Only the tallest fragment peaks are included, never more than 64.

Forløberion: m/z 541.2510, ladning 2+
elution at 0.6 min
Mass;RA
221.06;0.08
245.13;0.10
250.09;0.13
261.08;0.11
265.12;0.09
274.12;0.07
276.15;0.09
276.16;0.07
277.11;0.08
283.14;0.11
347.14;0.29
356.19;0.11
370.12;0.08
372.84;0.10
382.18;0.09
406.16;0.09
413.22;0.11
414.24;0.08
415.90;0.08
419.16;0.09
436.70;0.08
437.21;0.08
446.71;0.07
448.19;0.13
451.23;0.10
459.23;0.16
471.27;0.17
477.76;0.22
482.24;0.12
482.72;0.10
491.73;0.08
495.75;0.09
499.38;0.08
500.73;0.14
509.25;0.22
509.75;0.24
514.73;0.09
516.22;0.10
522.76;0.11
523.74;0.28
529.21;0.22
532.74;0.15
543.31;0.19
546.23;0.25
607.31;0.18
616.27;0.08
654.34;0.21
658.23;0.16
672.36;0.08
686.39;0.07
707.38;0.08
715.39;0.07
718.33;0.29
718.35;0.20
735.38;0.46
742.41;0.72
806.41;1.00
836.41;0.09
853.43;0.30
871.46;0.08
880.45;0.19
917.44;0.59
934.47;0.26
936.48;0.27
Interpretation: M[Oxidation]QAQAM[Oxidation]IEK
Confidence in the match: 0.99
Not ruled out: -
Mass error: -6.4 ppm
Explained intensity: 43%
Protein match: Mitochondrial adenyl nucleotide antiporter SLC25A24 (SLC25A24, A5PJZ1)
Location: 413-421
Species: Bos taurus
Stretches of unproven order: M6-K9
Assignments:
* 607.31 = y5
* 735.38 = y6
* 806.41 = y7
* 934.47 = y8
* 347.14 = b3
* 546.23 = b5
* 543.31 = y5-CH4SO
* 718.35 = y6-NH3
* 742.41 = y7-CH4SO
* 917.44 = y8-NH3
* 283.14 = b3-CH4SO
* 482.24 = b5-CH4SO
* 529.21 = b5-NH3
* 532.74 = precursor-NH3++

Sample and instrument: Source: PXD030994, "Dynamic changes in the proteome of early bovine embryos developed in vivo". This one is from Bos taurus. The study follows proteome changes across preimplantation development of bovine embryos produced in vivo in superovulated, inseminated donor cows. Pools of embryos at successive stages (8-12 cell, morula, compact morula, blastocyst in these runs) were compared by label-free spectral counting, with pairwise comparisons between consecutive stages. Sample details: strain: Holstein (donor dams); material: pooled embryos; setting: developed in vivo; time: 8-12 cell stage. enzyme=trypsin. Measured on timsTOF Pro.